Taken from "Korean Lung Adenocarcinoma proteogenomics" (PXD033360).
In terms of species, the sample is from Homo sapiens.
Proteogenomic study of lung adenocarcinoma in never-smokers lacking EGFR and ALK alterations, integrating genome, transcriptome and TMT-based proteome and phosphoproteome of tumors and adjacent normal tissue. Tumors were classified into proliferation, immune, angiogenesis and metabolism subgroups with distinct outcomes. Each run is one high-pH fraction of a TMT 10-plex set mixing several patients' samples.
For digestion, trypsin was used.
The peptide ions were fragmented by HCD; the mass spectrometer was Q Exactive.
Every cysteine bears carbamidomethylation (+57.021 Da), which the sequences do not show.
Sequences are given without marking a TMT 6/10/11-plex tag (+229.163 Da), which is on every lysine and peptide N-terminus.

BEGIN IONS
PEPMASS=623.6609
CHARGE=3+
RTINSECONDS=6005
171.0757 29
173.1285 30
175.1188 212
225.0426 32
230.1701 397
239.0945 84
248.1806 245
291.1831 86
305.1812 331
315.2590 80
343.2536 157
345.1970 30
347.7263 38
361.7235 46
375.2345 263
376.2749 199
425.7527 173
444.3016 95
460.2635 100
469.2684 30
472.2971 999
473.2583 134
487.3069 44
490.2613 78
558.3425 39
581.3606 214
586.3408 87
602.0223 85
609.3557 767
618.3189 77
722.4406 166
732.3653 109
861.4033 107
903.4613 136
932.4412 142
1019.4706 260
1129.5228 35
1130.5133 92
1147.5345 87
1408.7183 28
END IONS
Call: LEHLQSAENQDSLR
Confidence: 99%
Molecular formula: C75[13C]4H130N23[15N]O28
Precursor mass error: +0.9 ppm
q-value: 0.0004
Protein's organism: Homo sapiens
Neutral mass: 1867.961 Da
Residues whose order the peaks leave open: S12-L13
Annotation:
| m/z | ion |
|---|---|
| 175.1188 | y1 +R |
| 375.2345 | y3 +SL |
| 490.2613 | y4 +D |
| 618.3189 | y5 +Q |
| 732.3653 | y6 +N |
| 861.4033 | y7 +E |
| 932.4412 | y8 +A |
| 1019.4706 | y9 +S |
| 1147.5345 | y10 +Q |
| 343.2536 | b1 +L |
| 472.2971 | b2 +E |
| 609.3557 | b3 +H |
| 305.1812 | b3++ |
| 722.4406 | b4 +L |
| 361.7235 | b4++ |
| 425.7527 | b5++ +Q |
| 469.2684 | b6++ +S |
| 1129.5228 | y10-H2O |
| 1130.5133 | y10-NH3 |
| 460.2635 | b6-H2O++ |
| 315.2590 | a1 |
| 444.3016 | a2 |
| 581.3606 | a3 |
| 230.1701 | cleaved tag |